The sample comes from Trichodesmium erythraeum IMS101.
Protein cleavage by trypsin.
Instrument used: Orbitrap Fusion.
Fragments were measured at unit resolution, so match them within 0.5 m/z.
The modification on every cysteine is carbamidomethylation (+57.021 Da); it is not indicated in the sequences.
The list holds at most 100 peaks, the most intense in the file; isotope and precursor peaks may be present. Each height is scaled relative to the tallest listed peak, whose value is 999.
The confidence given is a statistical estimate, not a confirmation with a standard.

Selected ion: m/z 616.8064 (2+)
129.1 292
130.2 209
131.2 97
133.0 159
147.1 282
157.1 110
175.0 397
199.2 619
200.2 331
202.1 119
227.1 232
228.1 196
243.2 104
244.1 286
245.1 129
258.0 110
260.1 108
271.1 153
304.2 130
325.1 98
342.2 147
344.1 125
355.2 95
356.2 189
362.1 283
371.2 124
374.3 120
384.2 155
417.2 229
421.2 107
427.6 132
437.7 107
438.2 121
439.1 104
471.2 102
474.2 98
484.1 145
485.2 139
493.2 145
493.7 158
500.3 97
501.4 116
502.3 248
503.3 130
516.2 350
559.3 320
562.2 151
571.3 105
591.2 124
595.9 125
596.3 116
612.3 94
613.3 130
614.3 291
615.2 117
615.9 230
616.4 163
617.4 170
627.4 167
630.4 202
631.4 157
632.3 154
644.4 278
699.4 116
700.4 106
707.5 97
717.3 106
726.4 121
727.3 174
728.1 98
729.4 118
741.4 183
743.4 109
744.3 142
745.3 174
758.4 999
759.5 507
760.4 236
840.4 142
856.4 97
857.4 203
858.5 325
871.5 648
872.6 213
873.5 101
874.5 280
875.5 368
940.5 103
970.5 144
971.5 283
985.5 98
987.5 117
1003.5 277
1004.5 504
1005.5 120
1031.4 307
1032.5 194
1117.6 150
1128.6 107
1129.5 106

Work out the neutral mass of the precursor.
That works out to 1231.598 Da: (m/z − 1.00728) × 2.

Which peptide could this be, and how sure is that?
NSCLNQVIER (99%)

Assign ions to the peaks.
175.0 (y1 +R), 304.2 (y2 +E), 417.2 (y3 +I), 516.2 (y4 +V), 644.4 (y5 +Q), 758.4 (y6 +N), 871.5 (y7 +L), 1031.4 (y8 +C), 202.1 (b2 +NS), 362.1 (b3 +C), 717.3 (b6 +LNQ), 741.4 (y6-17), 344.1 (b3-18), 759.5 (y6 13C), 872.6 (y7 13C), 1032.5 (y8 13C)

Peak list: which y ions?
y1, y2, y3, y4, y5, y6, y7 and y8.

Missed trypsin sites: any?
Zero missed sites.